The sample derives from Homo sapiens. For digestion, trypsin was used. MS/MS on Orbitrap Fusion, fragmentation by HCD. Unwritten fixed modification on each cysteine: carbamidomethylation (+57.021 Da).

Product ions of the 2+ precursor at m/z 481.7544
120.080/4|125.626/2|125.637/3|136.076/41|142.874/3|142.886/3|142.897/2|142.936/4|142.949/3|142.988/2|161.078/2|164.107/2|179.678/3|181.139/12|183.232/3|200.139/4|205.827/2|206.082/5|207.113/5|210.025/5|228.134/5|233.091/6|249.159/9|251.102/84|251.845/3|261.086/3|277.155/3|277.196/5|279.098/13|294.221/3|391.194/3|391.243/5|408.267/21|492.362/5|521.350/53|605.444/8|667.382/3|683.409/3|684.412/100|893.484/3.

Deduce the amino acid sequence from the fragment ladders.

With m/z 481.7544 and charge 2+, the precursor has a neutral mass of 961.494 Da.

The y series is read from the C-terminus and starts from water plus a proton (19.018):
y1 181.139: +162.121 = R(+6.02)
y2 294.221: +113.082 = L/I
y3 408.267: +114.046 = N
y4 521.350: +113.083 = L/I
y5 684.412: +163.062 = Y
Step from the last y ion to MH+: 278.09 = a gap that fits D + Y, or F + M, or M + M(+15.99) (order open)

From these steps alone: [gap 278.09]YLNLR[+6.0201]. L stands for leucine or isoleucine, which have the same mass.

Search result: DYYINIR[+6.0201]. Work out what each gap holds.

278.09: DY, 278.090 by calculation
Total: 961.496 Da calculated, 961.494 Da from the precursor.

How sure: very strong, 99%
What each peak is:
- Imm-Y, 136.076
- y1, 181.139
- internal IN-28, 200.139
- internal IN, 228.134
- internal YI-28, 249.159
- a2, 251.102
- b2-18, 261.086
- internal YI, 277.155
- y2-17, 277.196
- b2, 279.098
- y2, 294.221
- y3-17, 391.243
- y3, 408.267
- y4, 521.350
- y5-17, 667.382
- y5, 684.412